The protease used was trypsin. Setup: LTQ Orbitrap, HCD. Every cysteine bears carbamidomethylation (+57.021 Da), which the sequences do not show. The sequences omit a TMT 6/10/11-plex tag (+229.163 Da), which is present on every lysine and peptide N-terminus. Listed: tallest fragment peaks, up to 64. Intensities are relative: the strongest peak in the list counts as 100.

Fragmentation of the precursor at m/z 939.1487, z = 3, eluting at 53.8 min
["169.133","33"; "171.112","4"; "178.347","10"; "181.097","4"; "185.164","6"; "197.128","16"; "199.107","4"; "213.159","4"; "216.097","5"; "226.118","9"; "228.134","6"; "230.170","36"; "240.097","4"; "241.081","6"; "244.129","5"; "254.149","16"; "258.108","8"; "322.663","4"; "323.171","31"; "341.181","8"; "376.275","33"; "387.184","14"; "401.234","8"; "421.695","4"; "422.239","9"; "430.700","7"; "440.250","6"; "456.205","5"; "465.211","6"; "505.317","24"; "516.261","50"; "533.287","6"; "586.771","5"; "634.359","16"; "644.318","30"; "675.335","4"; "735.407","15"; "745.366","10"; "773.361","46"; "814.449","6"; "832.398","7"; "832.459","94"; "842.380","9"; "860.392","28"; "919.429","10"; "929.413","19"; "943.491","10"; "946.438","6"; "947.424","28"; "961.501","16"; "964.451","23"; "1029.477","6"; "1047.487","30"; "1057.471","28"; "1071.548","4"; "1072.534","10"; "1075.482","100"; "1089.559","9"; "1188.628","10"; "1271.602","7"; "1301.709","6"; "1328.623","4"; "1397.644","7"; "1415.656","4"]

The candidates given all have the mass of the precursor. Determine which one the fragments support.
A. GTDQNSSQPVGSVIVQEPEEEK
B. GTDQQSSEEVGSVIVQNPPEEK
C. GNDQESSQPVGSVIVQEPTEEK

It's C: GNDQESSQPVGSVIVQEPTEEK. Matched b and y ions stand at 7 for A, 3 for B and 19 for C.

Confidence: 99%
Ions assigned:
- b8, 1075.482
- y5, 832.459
- b3, 516.261
- b5, 773.361
- intact tag, 230.170
- y1, 376.275
- int(PV-CO), 169.133
- a8, 1047.487
- b4, 644.318
- b8-H2O, 1057.471
- b7, 947.424
- b6, 860.392
- y2, 505.317
- b7-H2O, 929.413
- int(PVG), 254.149
- y6, 961.501
- y3, 634.359
- int(PV), 197.128
- y4, 735.407
- y7-NH3, 1072.534
- a5, 745.366
- y8, 1188.628
- a7, 919.429
- y6-H2O, 943.491
- y7, 1089.559
- int(QP), 226.118
- b6-H2O, 842.380
- int(PVGS), 341.181
- b2, 401.234
- int(QE), 258.108
- b12-H2O, 1397.644
- b10, 1271.602
- a6, 832.398
- y9, 1301.709
- int(VQ), 228.134
- int(VI-CO), 185.164
- y5-H2O, 814.449
- int(PVGSV), 440.250
- int(VGS), 244.129
- int(QEPT), 456.205
- int(SQ), 216.097
- int(PT-H2O), 181.097
- int(PT), 199.107
- b11, 1328.623
- int(VI), 213.159
- y7-H2O, 1071.548
- int(QE-H2O), 240.097
- int(PT-CO), 171.112
- b12, 1415.656